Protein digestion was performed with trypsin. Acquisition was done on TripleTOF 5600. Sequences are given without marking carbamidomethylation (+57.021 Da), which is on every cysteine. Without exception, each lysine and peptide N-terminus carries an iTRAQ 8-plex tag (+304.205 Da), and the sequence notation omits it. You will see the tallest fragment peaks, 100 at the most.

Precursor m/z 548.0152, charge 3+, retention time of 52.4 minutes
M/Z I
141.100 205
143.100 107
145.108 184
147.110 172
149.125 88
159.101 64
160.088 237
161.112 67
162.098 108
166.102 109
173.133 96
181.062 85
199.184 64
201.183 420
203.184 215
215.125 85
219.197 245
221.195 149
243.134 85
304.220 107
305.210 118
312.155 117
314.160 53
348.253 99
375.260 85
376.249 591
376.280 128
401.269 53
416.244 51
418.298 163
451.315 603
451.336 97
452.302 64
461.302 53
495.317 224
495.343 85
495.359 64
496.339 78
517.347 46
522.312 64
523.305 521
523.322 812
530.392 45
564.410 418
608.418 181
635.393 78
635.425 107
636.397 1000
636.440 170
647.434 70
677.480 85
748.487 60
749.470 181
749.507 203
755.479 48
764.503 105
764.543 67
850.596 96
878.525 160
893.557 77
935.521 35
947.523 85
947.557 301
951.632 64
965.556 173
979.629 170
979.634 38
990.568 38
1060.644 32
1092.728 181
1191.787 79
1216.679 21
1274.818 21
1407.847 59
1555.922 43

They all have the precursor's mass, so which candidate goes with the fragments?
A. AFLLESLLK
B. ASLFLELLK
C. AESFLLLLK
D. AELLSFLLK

A, namely AFLLESLLK. Matches (b and y ions) = 9 for A, 5 for B, 5 for C and 5 for D.

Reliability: 99%
Fragment annotation:
internal-LE: 243.134
intact tag: 305.210
a1: 348.253
b1: 376.249
y1: 451.315
a2: 495.317
b2: 523.322
y2: 564.410
b3: 636.397
y3: 677.480
b5: 878.525
y5: 893.557
b6-18: 947.557
b6: 965.556
b7-18: 1060.644